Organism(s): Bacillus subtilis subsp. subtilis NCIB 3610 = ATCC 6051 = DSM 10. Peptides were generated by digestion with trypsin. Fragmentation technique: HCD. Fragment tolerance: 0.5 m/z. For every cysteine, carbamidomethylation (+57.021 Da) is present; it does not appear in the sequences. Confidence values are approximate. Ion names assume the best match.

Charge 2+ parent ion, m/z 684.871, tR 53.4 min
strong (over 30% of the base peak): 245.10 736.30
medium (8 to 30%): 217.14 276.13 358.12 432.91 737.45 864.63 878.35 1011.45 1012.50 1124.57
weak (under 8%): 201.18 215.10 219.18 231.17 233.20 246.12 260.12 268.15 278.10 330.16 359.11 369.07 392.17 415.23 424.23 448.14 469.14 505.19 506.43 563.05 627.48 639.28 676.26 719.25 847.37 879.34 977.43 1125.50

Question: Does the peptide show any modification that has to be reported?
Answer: Negative.

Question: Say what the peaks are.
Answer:
ion	m/z
y3	469.14
y5	639.28
y6	736.30
y7	864.63
y7(2+)	432.91
y8	1011.45
y8(2+)	506.43
y9	1124.57
y10(2+)	627.48
b2	245.10
b3	358.12
b4	505.19
y6-NH3	719.25
y7-NH3	847.37
a2	217.14
a3	330.16
b3 isotope	359.11
y6 isotope	737.45
y8 isotope	1012.50
y9 isotope	1125.50

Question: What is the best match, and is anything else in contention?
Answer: DEIFKPGLFFR, 99%

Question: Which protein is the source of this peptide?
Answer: Phosphoribosylamine--glycine ligase (purD, P12039), residues 399 to 409.

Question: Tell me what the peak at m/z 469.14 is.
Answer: m/z 469.14 is assigned as y3, that is, the last 3 residues (FFR), charge 1+.

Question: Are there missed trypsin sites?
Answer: The peptide contains none.

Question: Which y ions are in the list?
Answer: y3, y5, y6, y7, y8, y9 and y10.